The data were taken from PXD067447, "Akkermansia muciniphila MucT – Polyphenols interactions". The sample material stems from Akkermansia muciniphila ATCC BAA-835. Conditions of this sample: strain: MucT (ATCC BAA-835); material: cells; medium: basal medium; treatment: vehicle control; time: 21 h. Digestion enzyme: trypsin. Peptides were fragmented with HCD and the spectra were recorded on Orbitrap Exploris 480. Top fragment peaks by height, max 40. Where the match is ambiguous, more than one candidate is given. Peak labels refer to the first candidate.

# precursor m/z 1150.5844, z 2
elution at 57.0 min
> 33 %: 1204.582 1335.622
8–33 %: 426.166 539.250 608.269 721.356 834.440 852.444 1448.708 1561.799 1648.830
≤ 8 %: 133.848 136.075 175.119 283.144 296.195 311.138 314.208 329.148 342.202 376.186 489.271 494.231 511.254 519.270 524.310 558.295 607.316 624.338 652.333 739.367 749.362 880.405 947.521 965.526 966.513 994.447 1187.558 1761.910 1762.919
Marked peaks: imm(Y) at 136.075; y(1) at 175.119; a(2) at 283.144; LLS-H2O internal at 296.195; b(2) at 311.138; LLS internal at 314.208; DLL internal at 342.202; FDL internal at 376.186; b(3) at 426.166; FDLL internal at 489.271; a(4) at 511.254; y(4) at 519.270; b(4) at 539.250; a(5) at 624.338; b(5) at 652.333; b(6)-H2O at 721.356; b(6) at 739.367; y(6) at 749.362; b(7)-H2O at 834.440; b(7) at 852.444; y(7) at 880.405; b(8)-H2O at 947.521; b(8) at 965.526; y(8) at 994.447; y(10)-NH3 at 1187.558; y(10) at 1204.582; y(11) at 1335.622; y(12) at 1448.708; y(13) at 1561.799; y(14) at 1648.830; y(15) at 1761.910; y(15)+i at 1762.919
ID: YFDLLSLLMPLNMTEMNVR
Probability: 0.99
Lower-ranked matches: none found
Modifications: none | Molecular formula: C103H166N24O29S3 | Theoretical neutral mass: 2299.1415 Da | Precursor error: +5.6 ppm | Bond coverage: 13 of 18 | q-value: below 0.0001 | Organism: Akkermansia muciniphila | Observed mass: 2299.154 Da